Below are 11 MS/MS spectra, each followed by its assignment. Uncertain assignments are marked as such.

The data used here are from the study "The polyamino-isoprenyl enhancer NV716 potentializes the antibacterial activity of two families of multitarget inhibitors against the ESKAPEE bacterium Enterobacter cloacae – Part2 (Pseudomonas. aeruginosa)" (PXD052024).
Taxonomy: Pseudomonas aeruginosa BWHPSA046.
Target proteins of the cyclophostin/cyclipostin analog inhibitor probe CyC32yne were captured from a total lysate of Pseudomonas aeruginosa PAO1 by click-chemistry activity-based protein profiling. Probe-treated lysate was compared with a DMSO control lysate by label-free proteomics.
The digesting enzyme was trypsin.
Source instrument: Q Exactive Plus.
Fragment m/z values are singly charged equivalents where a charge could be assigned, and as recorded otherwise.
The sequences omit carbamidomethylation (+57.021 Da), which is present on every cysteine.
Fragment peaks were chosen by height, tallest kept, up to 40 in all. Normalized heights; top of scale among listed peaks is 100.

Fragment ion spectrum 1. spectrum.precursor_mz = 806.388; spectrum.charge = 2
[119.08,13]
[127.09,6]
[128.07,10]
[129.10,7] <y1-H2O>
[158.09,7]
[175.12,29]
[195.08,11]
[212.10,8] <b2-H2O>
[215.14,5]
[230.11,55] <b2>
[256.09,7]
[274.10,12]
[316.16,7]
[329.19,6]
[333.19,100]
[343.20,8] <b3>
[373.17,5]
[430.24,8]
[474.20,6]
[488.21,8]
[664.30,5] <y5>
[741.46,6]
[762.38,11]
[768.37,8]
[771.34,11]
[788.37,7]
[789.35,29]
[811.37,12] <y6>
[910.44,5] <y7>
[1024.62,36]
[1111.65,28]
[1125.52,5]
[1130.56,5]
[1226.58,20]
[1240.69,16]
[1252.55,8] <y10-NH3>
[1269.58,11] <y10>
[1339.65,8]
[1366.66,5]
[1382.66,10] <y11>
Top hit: TQLTEEVFDCAK[+43.0058]K
Match probability: 40%
Other candidates: another sequence or form (prob. 60%)
Precursor neutral mass: 1610.761 Da

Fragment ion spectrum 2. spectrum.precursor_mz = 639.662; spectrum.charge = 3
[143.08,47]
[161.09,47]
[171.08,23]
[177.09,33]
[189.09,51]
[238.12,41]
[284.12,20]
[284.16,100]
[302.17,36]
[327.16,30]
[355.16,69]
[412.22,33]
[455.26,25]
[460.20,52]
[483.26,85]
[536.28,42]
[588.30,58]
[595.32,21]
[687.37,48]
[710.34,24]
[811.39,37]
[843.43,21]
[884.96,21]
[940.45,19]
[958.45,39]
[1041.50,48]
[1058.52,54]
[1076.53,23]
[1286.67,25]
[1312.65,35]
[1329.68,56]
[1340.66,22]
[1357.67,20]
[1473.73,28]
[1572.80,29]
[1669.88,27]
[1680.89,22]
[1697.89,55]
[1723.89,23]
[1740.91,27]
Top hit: none found
Precursor neutral mass: 1915.964 Da

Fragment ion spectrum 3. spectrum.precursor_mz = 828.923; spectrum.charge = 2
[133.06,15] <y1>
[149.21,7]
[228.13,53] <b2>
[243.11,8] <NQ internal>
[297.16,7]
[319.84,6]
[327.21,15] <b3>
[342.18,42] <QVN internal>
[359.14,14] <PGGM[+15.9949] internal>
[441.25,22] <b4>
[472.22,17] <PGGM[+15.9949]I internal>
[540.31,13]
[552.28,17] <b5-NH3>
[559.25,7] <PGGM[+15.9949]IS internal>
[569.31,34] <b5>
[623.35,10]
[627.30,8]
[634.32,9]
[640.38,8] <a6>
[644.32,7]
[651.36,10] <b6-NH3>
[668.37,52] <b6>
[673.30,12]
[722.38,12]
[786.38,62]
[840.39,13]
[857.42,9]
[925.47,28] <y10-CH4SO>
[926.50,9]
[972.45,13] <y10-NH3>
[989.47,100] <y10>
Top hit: VQVNQVPGGM[+15.9949]ISNLAN
Match probability: 90%
Other candidates: none
Precursor neutral mass: 1655.831 Da

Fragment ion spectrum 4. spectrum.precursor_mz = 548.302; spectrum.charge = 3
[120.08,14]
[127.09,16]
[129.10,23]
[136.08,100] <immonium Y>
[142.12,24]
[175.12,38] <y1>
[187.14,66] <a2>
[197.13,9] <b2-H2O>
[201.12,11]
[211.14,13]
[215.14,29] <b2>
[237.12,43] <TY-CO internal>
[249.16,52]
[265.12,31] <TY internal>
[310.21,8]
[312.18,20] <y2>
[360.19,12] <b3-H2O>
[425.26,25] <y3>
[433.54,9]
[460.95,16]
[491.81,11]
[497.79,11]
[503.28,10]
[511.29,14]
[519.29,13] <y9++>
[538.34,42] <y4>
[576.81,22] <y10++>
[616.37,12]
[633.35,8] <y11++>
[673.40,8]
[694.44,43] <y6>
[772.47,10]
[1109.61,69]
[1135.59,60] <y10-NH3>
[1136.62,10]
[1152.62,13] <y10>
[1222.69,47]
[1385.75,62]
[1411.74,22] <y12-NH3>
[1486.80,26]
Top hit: ITYIDGDK[+43.0058]GVLLHR
Match probability: 85%
Other candidates: another sequence or form (prob. 15%)
Precursor neutral mass: 1641.884 Da

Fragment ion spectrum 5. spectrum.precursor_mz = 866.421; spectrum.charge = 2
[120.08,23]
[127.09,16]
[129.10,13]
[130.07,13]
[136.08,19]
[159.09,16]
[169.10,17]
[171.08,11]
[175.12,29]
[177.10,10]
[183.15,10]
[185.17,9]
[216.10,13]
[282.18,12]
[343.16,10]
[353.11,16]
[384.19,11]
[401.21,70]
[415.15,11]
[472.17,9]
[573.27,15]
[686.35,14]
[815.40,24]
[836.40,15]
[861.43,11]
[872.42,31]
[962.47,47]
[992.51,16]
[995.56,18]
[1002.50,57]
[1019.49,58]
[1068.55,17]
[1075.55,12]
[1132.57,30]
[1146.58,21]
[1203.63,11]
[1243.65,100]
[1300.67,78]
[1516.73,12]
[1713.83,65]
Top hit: no reliable match
Precursor neutral mass: 1730.827 Da

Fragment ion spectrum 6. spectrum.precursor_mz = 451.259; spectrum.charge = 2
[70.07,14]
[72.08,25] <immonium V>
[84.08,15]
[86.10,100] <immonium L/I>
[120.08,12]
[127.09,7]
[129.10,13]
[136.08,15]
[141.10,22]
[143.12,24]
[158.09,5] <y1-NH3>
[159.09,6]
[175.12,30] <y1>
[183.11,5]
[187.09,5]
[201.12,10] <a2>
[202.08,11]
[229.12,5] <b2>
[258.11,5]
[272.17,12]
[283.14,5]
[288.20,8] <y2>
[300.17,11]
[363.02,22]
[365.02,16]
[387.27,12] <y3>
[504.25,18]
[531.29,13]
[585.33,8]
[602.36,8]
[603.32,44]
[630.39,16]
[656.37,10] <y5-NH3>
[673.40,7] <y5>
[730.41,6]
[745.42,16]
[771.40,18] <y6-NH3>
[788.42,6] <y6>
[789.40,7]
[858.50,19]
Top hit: LDDK[+43.0058]VIR
Match probability: 75%
Other candidates: DIQKEIR (prob. 10%); another sequence or form (prob. 15%)
More than one sequence is compatible with the scan.
Precursor neutral mass: 900.503 Da

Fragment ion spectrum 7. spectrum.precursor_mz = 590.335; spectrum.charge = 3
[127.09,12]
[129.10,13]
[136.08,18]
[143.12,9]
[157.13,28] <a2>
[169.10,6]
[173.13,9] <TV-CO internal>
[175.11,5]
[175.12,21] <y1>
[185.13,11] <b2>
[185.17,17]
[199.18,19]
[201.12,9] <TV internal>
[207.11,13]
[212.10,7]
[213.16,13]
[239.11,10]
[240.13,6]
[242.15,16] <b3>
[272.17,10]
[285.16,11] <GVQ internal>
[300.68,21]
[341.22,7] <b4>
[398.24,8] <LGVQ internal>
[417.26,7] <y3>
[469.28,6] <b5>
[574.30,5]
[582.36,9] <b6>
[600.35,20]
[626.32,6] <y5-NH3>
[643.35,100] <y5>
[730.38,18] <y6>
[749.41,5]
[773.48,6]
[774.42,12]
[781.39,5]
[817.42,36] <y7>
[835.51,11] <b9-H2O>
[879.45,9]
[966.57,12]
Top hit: ALGVQLIGTVSSPEK[+43.0058]AR
Match probability: 90%
Other candidates: none
Precursor neutral mass: 1767.983 Da

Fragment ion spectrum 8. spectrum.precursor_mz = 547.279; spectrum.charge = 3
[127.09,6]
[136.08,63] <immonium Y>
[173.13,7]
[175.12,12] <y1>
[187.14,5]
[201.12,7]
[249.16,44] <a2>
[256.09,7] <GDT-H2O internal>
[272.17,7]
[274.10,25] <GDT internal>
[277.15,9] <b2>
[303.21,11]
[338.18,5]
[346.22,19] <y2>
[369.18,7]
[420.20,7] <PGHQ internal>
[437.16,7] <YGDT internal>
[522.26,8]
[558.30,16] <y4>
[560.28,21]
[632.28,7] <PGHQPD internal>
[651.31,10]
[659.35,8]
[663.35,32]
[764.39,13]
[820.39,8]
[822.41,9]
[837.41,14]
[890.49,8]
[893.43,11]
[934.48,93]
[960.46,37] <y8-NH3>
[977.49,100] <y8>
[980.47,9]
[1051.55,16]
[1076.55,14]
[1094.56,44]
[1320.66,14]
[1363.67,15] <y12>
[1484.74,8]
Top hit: IYGDTIPGHQPDK[+43.0058]R
Match probability: 40%
Other candidates: another sequence or form (prob. 60%)
Precursor neutral mass: 1638.815 Da

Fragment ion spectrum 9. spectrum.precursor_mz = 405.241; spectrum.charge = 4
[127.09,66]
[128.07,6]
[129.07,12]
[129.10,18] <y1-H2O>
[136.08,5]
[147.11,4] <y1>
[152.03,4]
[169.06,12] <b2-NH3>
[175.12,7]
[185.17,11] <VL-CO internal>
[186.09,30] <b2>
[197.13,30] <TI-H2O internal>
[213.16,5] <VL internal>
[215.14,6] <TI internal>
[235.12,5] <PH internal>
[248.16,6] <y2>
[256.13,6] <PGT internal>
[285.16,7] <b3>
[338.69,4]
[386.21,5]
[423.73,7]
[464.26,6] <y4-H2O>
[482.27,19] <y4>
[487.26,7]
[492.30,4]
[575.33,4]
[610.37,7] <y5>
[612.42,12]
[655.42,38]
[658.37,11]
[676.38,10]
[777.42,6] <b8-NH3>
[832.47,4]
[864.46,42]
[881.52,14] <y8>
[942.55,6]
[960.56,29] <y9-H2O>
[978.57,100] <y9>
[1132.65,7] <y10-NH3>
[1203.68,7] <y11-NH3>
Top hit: GQVLAK[+43.0058]PGTIKPHTK
Match probability: 90%
Other candidates: none
Precursor neutral mass: 1616.935 Da

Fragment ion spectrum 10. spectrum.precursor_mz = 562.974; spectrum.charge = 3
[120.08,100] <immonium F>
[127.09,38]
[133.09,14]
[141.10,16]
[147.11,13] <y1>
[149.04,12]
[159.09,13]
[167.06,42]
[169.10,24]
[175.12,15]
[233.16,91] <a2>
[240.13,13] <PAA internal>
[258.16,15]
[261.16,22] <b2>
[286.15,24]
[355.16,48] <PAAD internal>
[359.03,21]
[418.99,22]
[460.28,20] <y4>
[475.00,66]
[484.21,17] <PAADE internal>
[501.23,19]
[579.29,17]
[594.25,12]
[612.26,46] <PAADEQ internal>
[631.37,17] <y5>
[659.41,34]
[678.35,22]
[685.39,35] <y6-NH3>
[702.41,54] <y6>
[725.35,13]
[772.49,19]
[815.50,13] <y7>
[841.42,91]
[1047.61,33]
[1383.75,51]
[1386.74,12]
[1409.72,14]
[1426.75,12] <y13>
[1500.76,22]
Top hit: FLPAADEQIAK[+43.0058]EALK
Match probability: 40%
Other candidates: another sequence or form (prob. 60%)
Precursor neutral mass: 1685.900 Da

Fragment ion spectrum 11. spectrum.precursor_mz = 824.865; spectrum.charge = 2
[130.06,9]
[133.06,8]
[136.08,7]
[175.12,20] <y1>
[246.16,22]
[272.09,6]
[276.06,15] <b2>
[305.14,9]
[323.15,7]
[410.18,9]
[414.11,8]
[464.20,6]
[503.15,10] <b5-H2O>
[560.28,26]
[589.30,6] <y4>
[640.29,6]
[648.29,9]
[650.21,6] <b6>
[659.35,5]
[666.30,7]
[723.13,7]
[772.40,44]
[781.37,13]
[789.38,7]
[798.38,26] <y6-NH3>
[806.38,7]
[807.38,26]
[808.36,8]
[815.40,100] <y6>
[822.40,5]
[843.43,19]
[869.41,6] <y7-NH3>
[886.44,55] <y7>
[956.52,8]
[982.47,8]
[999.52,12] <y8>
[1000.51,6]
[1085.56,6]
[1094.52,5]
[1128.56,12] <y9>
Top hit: DCSSAELAPEEK[+43.0058]NR
Match probability: 85%
Other candidates: another sequence or form (prob. 15%)
Precursor neutral mass: 1647.715 Da